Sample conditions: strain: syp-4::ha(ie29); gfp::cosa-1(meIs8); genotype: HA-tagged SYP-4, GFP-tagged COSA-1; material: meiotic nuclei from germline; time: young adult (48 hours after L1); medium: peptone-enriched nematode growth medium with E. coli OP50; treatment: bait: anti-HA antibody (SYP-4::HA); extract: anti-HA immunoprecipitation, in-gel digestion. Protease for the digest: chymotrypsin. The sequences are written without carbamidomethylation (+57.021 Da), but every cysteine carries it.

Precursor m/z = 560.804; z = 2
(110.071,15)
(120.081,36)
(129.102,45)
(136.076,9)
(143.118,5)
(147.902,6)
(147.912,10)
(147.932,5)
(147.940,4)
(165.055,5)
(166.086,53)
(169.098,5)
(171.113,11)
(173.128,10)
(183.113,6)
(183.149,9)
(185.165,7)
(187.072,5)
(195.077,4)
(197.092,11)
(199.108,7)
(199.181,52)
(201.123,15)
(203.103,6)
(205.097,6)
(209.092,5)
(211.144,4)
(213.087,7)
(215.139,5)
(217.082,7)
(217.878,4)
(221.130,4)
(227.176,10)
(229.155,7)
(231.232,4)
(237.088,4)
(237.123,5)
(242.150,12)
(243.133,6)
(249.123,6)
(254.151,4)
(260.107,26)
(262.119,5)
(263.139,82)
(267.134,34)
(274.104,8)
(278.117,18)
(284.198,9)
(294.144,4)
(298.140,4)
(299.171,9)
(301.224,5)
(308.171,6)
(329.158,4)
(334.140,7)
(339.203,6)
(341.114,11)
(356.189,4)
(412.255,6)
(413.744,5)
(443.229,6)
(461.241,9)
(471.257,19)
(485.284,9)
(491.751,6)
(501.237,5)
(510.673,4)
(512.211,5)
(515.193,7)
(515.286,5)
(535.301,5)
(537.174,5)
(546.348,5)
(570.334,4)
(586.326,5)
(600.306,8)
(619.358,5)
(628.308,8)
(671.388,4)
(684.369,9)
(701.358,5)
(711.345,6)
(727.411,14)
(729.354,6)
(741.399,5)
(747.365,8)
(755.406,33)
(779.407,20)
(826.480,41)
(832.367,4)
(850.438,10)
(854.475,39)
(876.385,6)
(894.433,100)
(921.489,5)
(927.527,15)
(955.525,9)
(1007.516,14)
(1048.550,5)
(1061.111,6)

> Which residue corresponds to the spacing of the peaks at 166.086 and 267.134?
Delta = 101.048; match: threonine (T) (residue mass 101.048).

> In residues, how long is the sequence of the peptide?
A total of 10 residues.

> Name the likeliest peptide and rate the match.
LIDGREAVTF - very strong

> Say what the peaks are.
y8 = 894.433 | y1 = 166.086 | a2 = 199.181 | a8 = 826.480 | b8 = 854.475 | imm F = 120.081 | y2 = 267.134 | b7 = 755.406 | y7 = 779.407 | a9 = 927.527 | y9 = 1007.516 | a7 = 727.411 | b2 = 227.176 | b9 = 955.525 | b6 = 684.369 | y2-H2O = 249.123 | internal DGR = 329.158

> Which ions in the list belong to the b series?
b2, b6, b7, b8 and b9.